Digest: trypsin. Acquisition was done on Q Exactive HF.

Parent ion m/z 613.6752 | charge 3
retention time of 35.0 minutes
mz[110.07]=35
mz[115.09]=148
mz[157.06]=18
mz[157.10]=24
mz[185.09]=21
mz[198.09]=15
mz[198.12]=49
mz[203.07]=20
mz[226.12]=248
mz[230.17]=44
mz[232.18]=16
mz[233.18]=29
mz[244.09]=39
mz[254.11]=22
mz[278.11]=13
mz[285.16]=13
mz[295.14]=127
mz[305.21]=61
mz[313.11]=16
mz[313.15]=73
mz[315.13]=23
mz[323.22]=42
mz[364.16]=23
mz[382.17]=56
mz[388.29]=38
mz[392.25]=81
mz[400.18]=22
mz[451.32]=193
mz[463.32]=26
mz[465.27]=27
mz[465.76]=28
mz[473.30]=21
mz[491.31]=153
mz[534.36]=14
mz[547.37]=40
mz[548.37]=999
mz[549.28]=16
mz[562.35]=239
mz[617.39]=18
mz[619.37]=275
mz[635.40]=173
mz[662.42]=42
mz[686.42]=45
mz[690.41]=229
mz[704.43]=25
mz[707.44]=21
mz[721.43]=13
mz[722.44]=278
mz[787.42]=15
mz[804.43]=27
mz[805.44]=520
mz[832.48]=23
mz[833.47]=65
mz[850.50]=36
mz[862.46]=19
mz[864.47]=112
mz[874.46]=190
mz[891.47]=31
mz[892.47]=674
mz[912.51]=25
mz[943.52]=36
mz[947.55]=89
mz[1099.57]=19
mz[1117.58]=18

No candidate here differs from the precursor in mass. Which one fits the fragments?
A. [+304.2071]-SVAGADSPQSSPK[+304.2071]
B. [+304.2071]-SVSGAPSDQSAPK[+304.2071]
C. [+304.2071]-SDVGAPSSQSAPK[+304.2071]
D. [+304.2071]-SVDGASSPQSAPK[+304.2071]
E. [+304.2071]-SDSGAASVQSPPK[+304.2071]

Best fit: A
Matched fragment ions of the b and y series: 14 for A, 4 for B, 3 for C, 4 for D and 3 for E.

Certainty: 99%
Identified fragments: int SP-CO at 157.10; int SP at 185.09; int PQ-CO at 198.12; int DS at 203.07; int PQ at 226.12; int GAD at 244.09; int SPQ-H2O at 295.14; whole tag at 305.21; int SPQ at 313.15; int AGAD at 315.13; b(1) at 392.25; int SPQS at 400.18; y(1) at 451.32; a(2) at 463.32; y(6)-H2O²⁺ at 465.27; y(6)-NH3²⁺ at 465.76; b(2)-H2O at 473.30; b(2) at 491.31; a(3) at 534.36; y(2) at 548.37; b(3) at 562.35; y(3)-H2O at 617.39; b(4) at 619.37; y(3) at 635.40; a(5) at 662.42; b(5) at 690.41; y(4)-H2O at 704.43; y(4) at 722.44; b(6)-H2O at 787.42; b(6) at 805.44; y(5)-H2O at 832.48; y(5)-NH3 at 833.47; y(5) at 850.50; a(7) at 864.47; b(7)-H2O at 874.46; b(7) at 892.47; y(6) at 947.55; b(9)-H2O at 1099.57; b(9) at 1117.58